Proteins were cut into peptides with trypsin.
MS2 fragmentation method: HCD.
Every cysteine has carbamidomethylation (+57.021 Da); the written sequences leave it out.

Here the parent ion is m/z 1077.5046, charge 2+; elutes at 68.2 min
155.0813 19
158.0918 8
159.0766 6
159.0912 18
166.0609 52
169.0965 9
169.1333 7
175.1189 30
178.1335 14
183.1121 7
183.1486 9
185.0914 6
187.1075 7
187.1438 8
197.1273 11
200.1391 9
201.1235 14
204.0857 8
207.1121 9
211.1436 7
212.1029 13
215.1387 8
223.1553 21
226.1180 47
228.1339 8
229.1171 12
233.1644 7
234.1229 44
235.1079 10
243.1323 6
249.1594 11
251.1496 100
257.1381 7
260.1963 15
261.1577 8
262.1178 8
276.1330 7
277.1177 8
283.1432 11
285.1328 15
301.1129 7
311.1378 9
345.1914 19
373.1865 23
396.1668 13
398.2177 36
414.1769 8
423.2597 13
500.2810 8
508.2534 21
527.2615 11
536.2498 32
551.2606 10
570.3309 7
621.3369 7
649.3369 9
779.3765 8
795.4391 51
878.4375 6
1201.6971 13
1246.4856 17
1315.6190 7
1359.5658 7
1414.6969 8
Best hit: IHFEWDDDMGIPGAFYIK [90%]
Formula: C102H140N22O28S
Calculated monoisotopic mass: 2152.9928 Da
Precursor error: +0.9 ppm
Matched intensity: 45%
Cleavages seen: 8 of 17
Measured neutral mass: 2152.995 Da
Annotated peaks:
159.0912	immonium W
223.1553	a2
226.1180	int. PGA
251.1496	b2
260.1963	y2
276.1330	int. GAF
373.1865	int. PGAF
396.1668	int. HFE-H2O
398.2177	b3
414.1769	int. HFE
423.2597	y3
527.2615	b4
536.2498	int. PGAFY
570.3309	y4
649.3369	int. PGAFYI
795.4391	y7
1246.4856	b10
1359.5658	b11